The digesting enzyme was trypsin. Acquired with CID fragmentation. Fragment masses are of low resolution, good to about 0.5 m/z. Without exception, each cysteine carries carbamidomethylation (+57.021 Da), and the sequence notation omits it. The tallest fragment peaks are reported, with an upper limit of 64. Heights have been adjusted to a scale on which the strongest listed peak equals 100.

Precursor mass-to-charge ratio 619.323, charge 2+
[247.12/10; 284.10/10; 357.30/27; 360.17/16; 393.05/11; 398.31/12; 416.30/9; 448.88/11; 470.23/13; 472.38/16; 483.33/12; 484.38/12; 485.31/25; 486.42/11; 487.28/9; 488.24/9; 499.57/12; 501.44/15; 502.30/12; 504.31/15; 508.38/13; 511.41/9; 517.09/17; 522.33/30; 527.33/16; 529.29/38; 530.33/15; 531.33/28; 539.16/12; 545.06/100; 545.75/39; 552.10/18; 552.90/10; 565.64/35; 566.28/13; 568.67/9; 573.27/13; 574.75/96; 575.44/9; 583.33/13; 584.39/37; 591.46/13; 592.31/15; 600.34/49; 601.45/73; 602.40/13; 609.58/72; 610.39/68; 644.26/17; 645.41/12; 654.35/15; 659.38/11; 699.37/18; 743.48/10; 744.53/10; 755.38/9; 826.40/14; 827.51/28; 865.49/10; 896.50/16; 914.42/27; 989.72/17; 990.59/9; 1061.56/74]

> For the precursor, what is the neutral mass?
First m/z − 1.00728, then × 2: 1236.631 Da.

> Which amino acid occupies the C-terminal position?
Alanine (A)

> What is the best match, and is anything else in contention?
AIVKATDQSFSA (prob. 99%)

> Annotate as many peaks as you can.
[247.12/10 n/a; 284.10/10 b3; 357.30/27 n/a; 360.17/16 n/a; 393.05/11 n/a; 398.31/12 n/a; 416.30/9 n/a; 448.88/11 n/a; 470.23/13 n/a; 472.38/16 n/a; 483.33/12 b5; 484.38/12 n/a; 485.31/25 n/a; 486.42/11 n/a; 487.28/9 n/a; 488.24/9 n/a; 499.57/12 n/a; 501.44/15 n/a; 502.30/12 n/a; 504.31/15 n/a; 508.38/13 n/a; 511.41/9 n/a; 517.09/17 n/a; 522.33/30 n/a; 527.33/16 y10^2; 529.29/38 n/a; 530.33/15 n/a; 531.33/28 n/a; 539.16/12 y5; 545.06/100 n/a; 545.75/39 n/a; 552.10/18 n/a; 552.90/10 n/a; 565.64/35 n/a; 566.28/13 n/a; 568.67/9 n/a; 573.27/13 n/a; 574.75/96 b11^2 or y11-H2O^2; 575.44/9 n/a; 583.33/13 n/a; 584.39/37 b6; 591.46/13 n/a; 592.31/15 n/a; 600.34/49 n/a; 601.45/73 n/a; 602.40/13 n/a; 609.58/72 n/a; 610.39/68 n/a; 644.26/17 n/a; 645.41/12 n/a; 654.35/15 y6; 659.38/11 n/a; 699.37/18 b7; 743.48/10 n/a; 744.53/10 n/a; 755.38/9 y7; 826.40/14 y8; 827.51/28 b8; 865.49/10 n/a; 896.50/16 b9-H2O; 914.42/27 b9; 989.72/17 n/a; 990.59/9 n/a; 1061.56/74 b10]

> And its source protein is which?
Thioredoxin (trxA, P14949), residues 2 to 13.

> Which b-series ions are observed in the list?
b3, b5, b6, b7, b8, b9 and b10.

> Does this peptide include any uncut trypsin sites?
The number of missed sites is 1: after K4.